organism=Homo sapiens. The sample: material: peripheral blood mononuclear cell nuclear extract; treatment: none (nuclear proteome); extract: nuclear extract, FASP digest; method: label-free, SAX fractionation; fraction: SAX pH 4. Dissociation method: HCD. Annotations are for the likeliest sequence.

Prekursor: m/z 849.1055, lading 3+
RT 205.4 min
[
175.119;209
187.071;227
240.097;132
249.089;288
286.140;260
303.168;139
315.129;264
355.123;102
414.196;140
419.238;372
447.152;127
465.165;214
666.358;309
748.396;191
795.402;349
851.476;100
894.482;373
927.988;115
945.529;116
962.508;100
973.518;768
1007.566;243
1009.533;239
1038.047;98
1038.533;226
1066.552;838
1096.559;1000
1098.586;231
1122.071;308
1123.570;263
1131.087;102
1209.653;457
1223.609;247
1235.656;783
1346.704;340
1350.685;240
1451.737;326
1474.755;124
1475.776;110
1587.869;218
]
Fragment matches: y1 +R (175.119); y5 (666.358); y6 +E (795.402); y8 +TL (1009.533); y9 +S (1096.559); y10 +I (1209.653); y11 +H (1346.704); y12 +Q (1474.755); y13 +L (1587.869); y17(2+) (973.518); y18(2+) +E (1038.047); y19(2+) +G (1066.552); y22(2+) +GEQ (1223.609); b3 +VGE (286.140); b4 +Q (414.196); b21(2+) (1122.071); internal GE (187.071); internal GEQ (315.129)
Putative peptide: VGEQGEGSTILQHISTLESIYQR, probability 99%
Mods: none
Calculated mass: 2544.2820 Da
Error: +5.0 ppm
Matched intensity: 57%
Source protein: Signal transducer and activator of transcription 6 (STAT6, P42226)
Taxon: Homo sapiens
Stretches of unproven order: G2-E3, G7-I10, T16-L17, S19-Y21